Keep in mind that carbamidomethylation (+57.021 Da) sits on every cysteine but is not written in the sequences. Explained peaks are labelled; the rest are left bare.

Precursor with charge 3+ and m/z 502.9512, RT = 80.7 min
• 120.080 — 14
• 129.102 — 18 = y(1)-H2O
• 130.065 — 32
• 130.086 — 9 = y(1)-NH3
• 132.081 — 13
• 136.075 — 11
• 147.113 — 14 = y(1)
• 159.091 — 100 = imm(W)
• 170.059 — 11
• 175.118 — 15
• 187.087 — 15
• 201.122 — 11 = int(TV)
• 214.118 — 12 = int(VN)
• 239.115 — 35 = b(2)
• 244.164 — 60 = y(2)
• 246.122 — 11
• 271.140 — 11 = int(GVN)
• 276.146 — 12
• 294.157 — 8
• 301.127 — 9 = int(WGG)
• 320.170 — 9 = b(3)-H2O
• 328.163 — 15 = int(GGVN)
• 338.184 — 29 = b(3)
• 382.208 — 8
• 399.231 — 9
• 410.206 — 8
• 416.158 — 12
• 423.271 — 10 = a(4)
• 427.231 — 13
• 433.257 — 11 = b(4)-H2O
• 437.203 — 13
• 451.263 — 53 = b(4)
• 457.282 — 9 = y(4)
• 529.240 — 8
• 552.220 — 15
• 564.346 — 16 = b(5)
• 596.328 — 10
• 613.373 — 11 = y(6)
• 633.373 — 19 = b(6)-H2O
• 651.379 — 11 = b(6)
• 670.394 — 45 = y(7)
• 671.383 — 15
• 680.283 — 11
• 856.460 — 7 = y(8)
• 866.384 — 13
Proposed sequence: HTVIISWGGVNVPK - 99%
Modifications: none
Monoisotopic mass: 1505.8354 Da
Error: -2.4 ppm
Explained intensity: 65%
Bond coverage: 10 of 13
From protein: Filamin-C (Flnc, D3ZHA0)
Residues: 739-752
Neutral mass: 1505.832 Da
Probable co-eluting peptide: LDYHISVQDMMR (3+), giving 175.12 [y(1)]; 437.20 [y(3)]; 529.24 [b(4)]; 680.28 [y(5)]; 866.38 [y(7)]

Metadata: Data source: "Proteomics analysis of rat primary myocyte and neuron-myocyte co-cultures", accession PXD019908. The sample originates from Rattus norvegicus. Proteins were proteolysed with trypsin. The instrument was Q Exactive.